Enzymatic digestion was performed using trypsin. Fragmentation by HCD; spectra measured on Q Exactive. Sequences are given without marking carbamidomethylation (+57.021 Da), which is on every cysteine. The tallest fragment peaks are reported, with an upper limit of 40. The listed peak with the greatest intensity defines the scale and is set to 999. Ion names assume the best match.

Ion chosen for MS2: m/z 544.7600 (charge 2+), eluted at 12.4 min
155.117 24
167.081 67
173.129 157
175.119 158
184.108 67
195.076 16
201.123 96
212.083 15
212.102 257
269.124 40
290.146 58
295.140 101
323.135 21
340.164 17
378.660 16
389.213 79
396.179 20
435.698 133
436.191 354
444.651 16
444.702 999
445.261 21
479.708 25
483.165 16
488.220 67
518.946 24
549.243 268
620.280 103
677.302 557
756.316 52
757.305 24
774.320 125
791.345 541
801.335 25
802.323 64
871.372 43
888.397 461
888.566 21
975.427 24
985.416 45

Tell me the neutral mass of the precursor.
Subtract 1.00728 from the m/z and multiply the result by 2: 1087.505 Da.

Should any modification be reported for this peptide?
The answer is no.

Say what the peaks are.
{"y1+": 175.119, "y2+": 290.146, "y3+": 389.213, "y4+": 549.243, "y5+": 620.280, "y6+": 677.302, "y7+": 791.345, "y7++": 396.179, "y8+": 888.397, "y8++": 444.702, "y9+": 975.427, "y9++": 488.220, "b2+": 201.123, "y7-NH3+": 774.320, "y8-NH3+": 871.372, "y8-H2O++": 435.698, "y8-NH3++": 436.191, "y9-NH3++": 479.708, "a2+": 173.129, "int PN-CO": 184.108, "int PN": 212.102, "int PNG": 269.124, "int PNGA": 340.164}

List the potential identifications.
LSPNGACVDR
Posterior probability: 99%
Runners-up: none

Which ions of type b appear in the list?
b2.

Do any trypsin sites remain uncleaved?
No site was missed.

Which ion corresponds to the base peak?
What appears at m/z 444.702 is y8++, namely the last 8 residues (PNGACVDR), charge 2+.

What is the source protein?
Fibrillin-2 (FBN2, P35556), residues 1884 to 1893.